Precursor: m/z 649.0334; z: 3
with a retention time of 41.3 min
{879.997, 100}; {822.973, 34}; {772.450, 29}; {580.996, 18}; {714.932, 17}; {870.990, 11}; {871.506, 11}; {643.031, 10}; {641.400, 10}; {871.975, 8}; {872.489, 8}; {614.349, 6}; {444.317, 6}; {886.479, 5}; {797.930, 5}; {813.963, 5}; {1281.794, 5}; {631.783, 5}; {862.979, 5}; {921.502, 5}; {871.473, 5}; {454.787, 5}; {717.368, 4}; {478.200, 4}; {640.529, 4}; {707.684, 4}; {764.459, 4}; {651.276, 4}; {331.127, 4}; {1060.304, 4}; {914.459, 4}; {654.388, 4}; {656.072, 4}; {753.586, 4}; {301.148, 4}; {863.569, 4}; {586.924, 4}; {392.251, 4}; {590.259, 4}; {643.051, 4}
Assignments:
- y4+, 444.32
- y7+ +YKK, 863.57
- y11+, 1281.79
- y11++, 641.40
- y12++ +F, 714.93
- y13++ +D, 772.45
- y14++ +T, 822.97
- y15++ +N, 880.00
- b3+ +SVN, 301.15
- y14-H2O++, 813.96
- y15-H2O++, 870.99
- y15-NH3++, 871.47
- precursor-H2O+++, 643.03
- internal-NTD, 331.13
- y15-NH3++ isotope, 871.98
Best hit: SVNTDFAFSLYKKLALK
P(correct): 90%
Alternative assignments: -
Modifications: none
Elemental formula: C92H145N21O25
Theoretical neutral mass: 1944.0720 Da
Error: +3.2 ppm
Matched intensity: 65%
Bonds covered: 7 of 16
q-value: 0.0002
Protein match: Serine protease inhibitor A3K (Serpina3k, P07759)
Protein positions: 50-66
Organism: Mus musculus
Measured neutral mass: 1944.078 Da
Order taken from the database: S1-V2, A7-L10, Y11-K13, L14-K17

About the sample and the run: The sample under study is from Mus musculus. Conditions of this sample: material: liver; extract: endogenous peptide extract. Proteolytic digestion was not part of the sample preparation. Note that the instrument was timsTOF HT.